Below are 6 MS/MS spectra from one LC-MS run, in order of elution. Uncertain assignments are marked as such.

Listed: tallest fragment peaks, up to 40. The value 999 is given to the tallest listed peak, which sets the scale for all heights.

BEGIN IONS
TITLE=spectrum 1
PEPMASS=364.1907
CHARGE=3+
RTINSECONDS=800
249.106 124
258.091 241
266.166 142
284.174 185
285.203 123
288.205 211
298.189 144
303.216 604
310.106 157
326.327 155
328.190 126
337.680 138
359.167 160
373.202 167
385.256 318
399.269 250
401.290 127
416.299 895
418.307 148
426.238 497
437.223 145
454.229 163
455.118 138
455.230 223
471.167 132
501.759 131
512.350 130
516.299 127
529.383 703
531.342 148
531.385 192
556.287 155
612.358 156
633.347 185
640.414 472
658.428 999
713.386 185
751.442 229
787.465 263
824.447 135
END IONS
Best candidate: EC(+71.04)EEIIRK
Match confidence: 95%
Alternative assignments: nothing close
Modified residues: propionamide on C2; Elemental formula: C45H79N13O16S; Calculated monoisotopic mass: 1089.5488 Da; Bonds covered: 5 of 7; Residues the ladder does not order: E1-C2, R7-K8
Peak identities:
303.216,y2
416.299,y3
529.383,y4
658.428,y5
787.465,y6
285.203,y2-H2O
399.269,y3-NH3
512.350,y4-NH3
640.414,y5-H2O

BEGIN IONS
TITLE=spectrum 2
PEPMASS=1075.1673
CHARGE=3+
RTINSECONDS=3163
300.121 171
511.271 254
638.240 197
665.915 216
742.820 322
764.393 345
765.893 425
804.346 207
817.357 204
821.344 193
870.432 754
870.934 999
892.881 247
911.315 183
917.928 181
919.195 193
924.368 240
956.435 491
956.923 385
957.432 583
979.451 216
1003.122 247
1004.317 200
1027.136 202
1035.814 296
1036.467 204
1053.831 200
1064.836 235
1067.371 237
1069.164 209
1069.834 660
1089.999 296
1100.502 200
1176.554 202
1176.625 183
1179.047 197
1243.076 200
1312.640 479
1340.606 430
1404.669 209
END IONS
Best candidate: C(+71.04)KLEEM(+15.99)GFKDTDPDSKPFSLQETYEAK
Match confidence: 60%
Alternative assignments: nothing close
Peak identities:
1312.640,y11
764.393,y13²⁺
870.432,y15²⁺
821.344,b6
742.820,b12²⁺
956.435,b16²⁺
1053.831,p-CH4SO³⁺
1069.164,p-H2O³⁺
300.121,internal PDS
870.934,y15²⁺ M+1

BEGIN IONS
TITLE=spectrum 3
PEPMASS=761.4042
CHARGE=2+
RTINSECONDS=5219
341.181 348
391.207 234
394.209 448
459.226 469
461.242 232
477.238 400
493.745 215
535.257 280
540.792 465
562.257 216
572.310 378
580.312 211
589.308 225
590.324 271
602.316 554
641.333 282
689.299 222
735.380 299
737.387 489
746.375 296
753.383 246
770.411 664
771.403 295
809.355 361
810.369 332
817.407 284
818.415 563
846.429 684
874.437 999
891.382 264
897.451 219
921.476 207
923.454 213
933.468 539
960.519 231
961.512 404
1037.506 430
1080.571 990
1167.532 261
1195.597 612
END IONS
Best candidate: NLVDPFVEVSFAGK
Match confidence: 60%
Alternative assignments: nothing close
Peak identities:
737.387,y7
1080.571,y10
540.792,y10²⁺
1195.597,y11
590.324,y6-H2O
589.308,y11-H2O²⁺
897.451,b8-NH3
459.226,internal VDPF
572.310,internal PFVEV

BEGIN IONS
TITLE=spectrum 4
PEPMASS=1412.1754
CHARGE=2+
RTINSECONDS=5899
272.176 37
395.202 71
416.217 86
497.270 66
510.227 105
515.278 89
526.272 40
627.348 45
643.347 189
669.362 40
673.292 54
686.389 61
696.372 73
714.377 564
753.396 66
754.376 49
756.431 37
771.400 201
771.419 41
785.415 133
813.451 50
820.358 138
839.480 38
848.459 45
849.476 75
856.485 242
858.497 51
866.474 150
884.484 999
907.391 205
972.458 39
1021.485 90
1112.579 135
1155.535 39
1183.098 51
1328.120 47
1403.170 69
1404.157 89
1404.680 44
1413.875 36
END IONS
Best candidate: AVSTGVQAGIPMPC(+71.04)FTTALSFYDGYR
Match confidence: 90%
Alternative assignments: nothing close
Modified residues: propionamide on C14; Elemental formula: C127H191N31O38S2; Calculated monoisotopic mass: 2822.3408 Da; Bonds covered: 12 of 25; Residues the ladder does not order: A1-G5, P11-M12, P13-L19, G24-R26
Peak identities:
395.202,y3
510.227,y4
673.292,y5
820.358,y6
907.391,y7
416.217,b5
515.278,b6
643.347,b7
714.377,b8
771.400,b9
884.484,b10
1112.579,b12
497.270,b6-H2O
696.372,b8-H2O
753.396,b9-H2O
754.376,b9-NH3
866.474,b10-H2O
856.485,a10
1403.170,p-H2O²⁺

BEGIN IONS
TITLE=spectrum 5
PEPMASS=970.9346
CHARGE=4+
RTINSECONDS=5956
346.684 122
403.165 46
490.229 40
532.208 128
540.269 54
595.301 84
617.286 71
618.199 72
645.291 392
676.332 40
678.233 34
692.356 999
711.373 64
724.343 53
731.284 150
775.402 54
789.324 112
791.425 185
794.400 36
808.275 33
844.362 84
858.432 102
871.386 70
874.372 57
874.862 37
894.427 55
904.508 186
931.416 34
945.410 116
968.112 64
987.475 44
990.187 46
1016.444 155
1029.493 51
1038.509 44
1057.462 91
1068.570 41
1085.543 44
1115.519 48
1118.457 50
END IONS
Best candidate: C(+71.04)VEELPEWNFDGSSTLQSEGSNSDMYLVPAAMFR
Match confidence: 90%
Alternative assignments: nothing close
Modified residues: propionamide on C1; Elemental formula: C168H250N42O58S3; Calculated monoisotopic mass: 3879.7066 Da; Bonds covered: 9 of 33; Residues the ladder does not order: C1-E3, P6-E7, N9-Y26, A30-R34
Peak identities:
595.301,y5
692.356,y6
346.684,y6²⁺
791.425,y7
904.508,y8
403.165,b3
532.208,b4
645.291,b5
871.386,b7
1057.462,b8
789.324,internal PEWNFD

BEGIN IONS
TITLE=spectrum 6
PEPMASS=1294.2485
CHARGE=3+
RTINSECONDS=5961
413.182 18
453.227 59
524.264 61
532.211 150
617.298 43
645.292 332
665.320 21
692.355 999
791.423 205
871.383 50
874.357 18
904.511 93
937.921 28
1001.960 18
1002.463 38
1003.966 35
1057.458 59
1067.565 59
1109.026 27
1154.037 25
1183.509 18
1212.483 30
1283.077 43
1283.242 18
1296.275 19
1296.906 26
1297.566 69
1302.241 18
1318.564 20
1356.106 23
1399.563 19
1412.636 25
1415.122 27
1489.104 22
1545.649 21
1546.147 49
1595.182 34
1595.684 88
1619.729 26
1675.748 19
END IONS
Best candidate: C(+71.04)VEELPEWNFDGSSTLQSEGSNSDMYLVPAAMFR
Match confidence: 90%
Alternative assignments: nothing close
Modified residues: propionamide on C1; Elemental formula: C168H250N42O58S3; Calculated monoisotopic mass: 3879.7066 Da; Bonds covered: 14 of 33; Residues the ladder does not order: C1-E4, P6-E7, N9-F10, D11-S14, T15-L16, S18-M25, P29-A30, M32-R34
Peak identities:
453.227,y3
524.264,y4
692.355,y6
791.423,y7
904.511,y8
1067.565,y9
937.921,y17²⁺
1001.960,y18²⁺
1109.026,y20²⁺
1412.636,y26²⁺
532.211,b4
645.292,b5
871.383,b7
1057.458,b8
1318.564,b10
617.298,a5
413.182,internal PEW
1002.463,y18²⁺ M+1

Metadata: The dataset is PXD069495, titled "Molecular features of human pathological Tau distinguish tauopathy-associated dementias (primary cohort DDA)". The sample was taken from Homo sapiens. Pathological Tau was isolated from post-mortem brains of people with different tauopathies (Alzheimer disease, familial AD, chronic traumatic encephalopathy, corticobasal degeneration, Pick's disease, progressive supranuclear palsy, dementia with Lewy bodies) and healthy controls to map disease-specific post-translational modifications. This subset holds data-dependent acquisition runs of sarkosyl-insoluble Tau fractions from Alzheimer disease and chronic traumatic encephalopathy cases. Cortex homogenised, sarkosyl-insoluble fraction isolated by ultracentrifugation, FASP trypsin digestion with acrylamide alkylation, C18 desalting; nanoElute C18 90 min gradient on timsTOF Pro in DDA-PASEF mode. Recorded for this sample: material: cerebral cortex; clinical group: Alzheimer disease; extract: sarkosyl-insoluble fraction. The protein sample was treated with trypsin for digestion. Measured on timsTOF Pro.